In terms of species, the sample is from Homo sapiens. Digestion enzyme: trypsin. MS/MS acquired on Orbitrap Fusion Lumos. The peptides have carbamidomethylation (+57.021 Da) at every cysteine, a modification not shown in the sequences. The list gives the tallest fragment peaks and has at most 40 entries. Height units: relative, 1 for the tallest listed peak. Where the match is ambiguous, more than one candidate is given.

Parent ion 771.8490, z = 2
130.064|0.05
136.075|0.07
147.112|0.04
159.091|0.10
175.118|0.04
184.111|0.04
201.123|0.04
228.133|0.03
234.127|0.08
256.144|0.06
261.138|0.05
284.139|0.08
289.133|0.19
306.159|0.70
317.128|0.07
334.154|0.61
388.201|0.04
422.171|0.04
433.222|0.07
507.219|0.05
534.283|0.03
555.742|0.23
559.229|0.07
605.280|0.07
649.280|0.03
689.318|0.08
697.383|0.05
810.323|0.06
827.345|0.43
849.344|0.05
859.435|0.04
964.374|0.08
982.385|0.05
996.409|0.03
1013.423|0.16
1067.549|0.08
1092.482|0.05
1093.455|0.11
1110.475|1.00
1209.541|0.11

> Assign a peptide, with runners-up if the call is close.
WFVPWGPNHCDK
Reliability: confident

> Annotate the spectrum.
y1 147.112, immonium W 159.091, internal PW-CO 256.144, internal PW 284.139, a2 306.159, b2 334.154, y3 422.171, b3 433.222, y8++ 507.219, y9++ 555.742, y4 559.229, y10++ 605.280, internal PWGPNH 689.318, y7-NH3 810.323, y7 827.345, y8 1013.423, y9-NH3 1093.455, y9 1110.475, y10 1209.541

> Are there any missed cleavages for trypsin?
Zero missed sites.

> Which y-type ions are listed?
y1, y3, y4, y7, y8, y9 and y10.